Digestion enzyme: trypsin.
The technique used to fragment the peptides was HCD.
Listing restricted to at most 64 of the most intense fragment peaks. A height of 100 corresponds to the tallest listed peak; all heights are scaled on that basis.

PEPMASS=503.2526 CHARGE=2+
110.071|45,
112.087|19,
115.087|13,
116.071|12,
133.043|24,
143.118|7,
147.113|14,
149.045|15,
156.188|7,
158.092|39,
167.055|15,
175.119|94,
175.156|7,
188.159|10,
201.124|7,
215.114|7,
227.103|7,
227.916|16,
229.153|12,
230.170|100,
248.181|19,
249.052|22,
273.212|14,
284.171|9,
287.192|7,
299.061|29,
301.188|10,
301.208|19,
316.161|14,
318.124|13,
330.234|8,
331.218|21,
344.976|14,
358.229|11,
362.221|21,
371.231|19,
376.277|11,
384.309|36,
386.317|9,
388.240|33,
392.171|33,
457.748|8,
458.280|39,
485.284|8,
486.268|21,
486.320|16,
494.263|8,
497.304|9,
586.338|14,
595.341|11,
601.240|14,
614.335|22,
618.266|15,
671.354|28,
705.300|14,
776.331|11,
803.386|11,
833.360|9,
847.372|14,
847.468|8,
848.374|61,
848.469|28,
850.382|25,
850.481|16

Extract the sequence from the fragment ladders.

Charge 2+ and m/z 503.2526 put the neutral mass of the precursor at 1004.491 Da.

Stepping through the y ions from the C-terminus, beginning from water plus a proton (19.018):
y1 175.119: +156.101 = R
y3 392.171: +217.052 = a gap (could be C(+57.02) + G, in either order)
y5 618.266: +226.095 = a gap (could be E + P, in either order)
y6 705.300: +87.034 = S
Step from the final y ion to the whole peptide (MH+): 300.20 = A with the terminal +229.16

b ladder, read from the N-terminal end, beginning with a proton (1.007):
b1 301.208: +300.201 = A with the terminal +229.16
b2 388.240: +87.032 = S
b4 614.335: +226.095 = a gap (could be E + P, in either order)
b5 671.354: +57.019 = G
Step from the final b ion to the whole peptide (MH+ - H2O): 316.13 = a gap (could be C(+57.02) + R, in either order)

b 671.354 plus y 175.119 differs from the neutral mass plus two protons by 160.03 = C(+57.02)

Combined: [TMT6plex]-AS<gap 226.095>GC[Carbamidomethyl]R. These steps give only the mass of each gap.

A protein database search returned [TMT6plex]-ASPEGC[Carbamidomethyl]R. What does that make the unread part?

226.095: PE, 226.095 by calculation
Peptide mass: 1004.491 Da (calculated).

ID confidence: 0.99
Ion assignments: 112.087 (R-NH3 immonium) | 133.043 (C(cam) immonium) | 158.092 (y1-NH3) | 175.119 (y1) | 230.170 (intact tag) | 273.212 (a1) | 301.208 (b1) | 318.124 (y2-NH3) | 388.240 (b2) | 392.171 (y3) | 586.338 (a4) | 601.240 (y5-NH3) | 614.335 (b4) | 618.266 (y5) | 671.354 (b5) | 705.300 (y6)